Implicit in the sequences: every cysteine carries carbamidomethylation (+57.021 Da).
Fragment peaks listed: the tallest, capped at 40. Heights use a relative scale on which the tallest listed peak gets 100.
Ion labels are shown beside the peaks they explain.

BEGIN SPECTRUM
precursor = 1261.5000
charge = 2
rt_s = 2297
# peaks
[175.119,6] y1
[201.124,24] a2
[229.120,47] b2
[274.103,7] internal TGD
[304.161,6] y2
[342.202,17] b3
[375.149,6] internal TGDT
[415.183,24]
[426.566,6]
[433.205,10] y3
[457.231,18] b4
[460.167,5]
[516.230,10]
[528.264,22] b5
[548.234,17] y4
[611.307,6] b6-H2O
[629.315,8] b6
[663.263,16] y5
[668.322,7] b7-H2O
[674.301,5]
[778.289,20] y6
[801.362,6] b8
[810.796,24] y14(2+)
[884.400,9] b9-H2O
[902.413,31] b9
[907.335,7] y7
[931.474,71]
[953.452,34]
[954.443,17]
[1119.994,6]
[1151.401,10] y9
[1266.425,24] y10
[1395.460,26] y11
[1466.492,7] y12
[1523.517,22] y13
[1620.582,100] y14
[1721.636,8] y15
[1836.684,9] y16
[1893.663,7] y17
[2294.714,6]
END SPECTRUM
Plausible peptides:
#1 DLIDATGDTPGAEDDEEDDDEER (0.99)
Mods: none
Elemental formula: C98H148N26O52
Calculated mass: 2520.9736 Da
Intensity explained: 74%
Cleavages seen: 20 of 22
Protein match: C-Jun-amino-terminal kinase-interacting protein 1 (MAPK8IP1, Q9UQF2)
Organism: Homo sapiens
Measured neutral mass: 2520.985 Da
Order not fixed by the main ion series: D1-L2, D15-E16

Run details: Sample source (organism): Homo sapiens. Acquired with HCD fragmentation.